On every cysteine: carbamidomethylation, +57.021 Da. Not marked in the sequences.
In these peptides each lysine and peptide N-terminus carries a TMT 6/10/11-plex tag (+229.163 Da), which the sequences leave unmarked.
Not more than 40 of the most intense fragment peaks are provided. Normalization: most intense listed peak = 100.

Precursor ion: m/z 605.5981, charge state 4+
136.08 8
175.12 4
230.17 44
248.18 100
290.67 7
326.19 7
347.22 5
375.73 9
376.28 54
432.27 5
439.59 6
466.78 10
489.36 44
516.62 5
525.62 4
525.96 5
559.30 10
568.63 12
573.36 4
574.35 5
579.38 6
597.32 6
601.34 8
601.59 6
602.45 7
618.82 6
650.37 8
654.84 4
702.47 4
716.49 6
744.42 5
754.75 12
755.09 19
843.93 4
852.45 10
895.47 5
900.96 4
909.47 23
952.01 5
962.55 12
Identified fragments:
376.28 y1+ +K
489.36 y2+ +I
602.45 y3+ +I
716.49 y4+ +N
744.42 y10++
466.78 b4++
439.59 b7+++ +IRD
525.62 b9+++ +EE
852.45 b10++ +E
568.63 b10+++
909.47 b11++ +N
650.37 b7-NH3++
843.93 b10-NH3++
900.96 b11-NH3++
601.34 prec-NH3++++
230.17 intact tag
525.96 b9+++ iso1
601.59 prec-NH3++++ iso1
Hits:
- SKEEIRDEEENIIK - very high
Formula: C96[13C]12H182N23[15N]3O35
Explained intensity: 51%
Bond coverage: 7 of 13
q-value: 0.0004
Source protein: DnaJ homolog subfamily C member 25 (DNAJC25, Q9H1X3)
Taxon: Homo sapiens
Precursor neutral mass: 2418.363 Da

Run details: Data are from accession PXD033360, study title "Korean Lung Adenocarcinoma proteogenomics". The origin of the sample is Homo sapiens. The sample: material: lung tissue; clinical group: never-smoker lung adenocarcinoma without EGFR or ALK alteration; extract: tryptic peptides, high-pH reversed-phase fraction, global proteome; fraction: 24. Enzymatic digestion was performed using trypsin. The peptide ions were fragmented by HCD; the mass spectrometer was Q Exactive.